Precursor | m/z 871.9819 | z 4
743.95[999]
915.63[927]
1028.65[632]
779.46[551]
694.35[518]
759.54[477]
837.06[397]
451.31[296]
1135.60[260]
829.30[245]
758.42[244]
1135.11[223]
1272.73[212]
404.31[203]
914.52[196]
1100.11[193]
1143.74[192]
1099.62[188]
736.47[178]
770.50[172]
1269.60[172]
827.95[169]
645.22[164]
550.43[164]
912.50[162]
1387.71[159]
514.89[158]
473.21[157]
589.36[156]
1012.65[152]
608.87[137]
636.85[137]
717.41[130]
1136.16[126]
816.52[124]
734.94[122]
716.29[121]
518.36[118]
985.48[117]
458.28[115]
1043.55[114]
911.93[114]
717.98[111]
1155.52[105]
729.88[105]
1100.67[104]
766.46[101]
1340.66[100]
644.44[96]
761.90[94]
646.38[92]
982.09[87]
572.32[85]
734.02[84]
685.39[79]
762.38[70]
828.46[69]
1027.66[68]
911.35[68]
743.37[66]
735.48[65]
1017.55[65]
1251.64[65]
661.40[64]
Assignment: (tmtpro)-LYEADELLSIATQADFLAPLAQAGEVK(tmtpro)
Confidence in the match: 0.90
Mods: a TMTpro tag on the N-terminus and a TMTpro tag on K27
Formula: C146[13C]14H256N32[15N]4O49
Precursor error: -0.4 ppm
Backbone bonds with an ion: 10 of 26
Protein: Putative secreted solute-binding protein (KY5_3679c, A0A291QB37)
Species: Streptomyces formicae
Precursor neutral mass: 3483.898 Da
Residues the ladder does not order: L1-L8, S9-I10, T12-A14, D15-L17, P19-Q22, G24-E25
Peak labels: 404.31 -> y5++; 451.31 -> y1+; 550.43 -> y2+; 608.87 -> y9++; 644.44 -> y10++; 661.40 -> y3-H2O+; 736.47 -> y4+; 911.93 -> b14++; 982.09 -> y16++; 1017.55 -> y17++; 1099.62 -> b17++; 1135.60 -> b18++; 1251.64 -> b8+

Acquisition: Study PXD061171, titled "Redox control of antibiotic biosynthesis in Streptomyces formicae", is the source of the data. Species: Streptomyces formicae. Sample conditions: material: whole-cell biomass; medium: SFM agar; time: 5 days growth. Proteins were digested with trypsin. Tandem mass spectra were obtained on Orbitrap Eclipse by means of CID fragmentation. Fragment masses are of low resolution, good to about 0.5 m/z.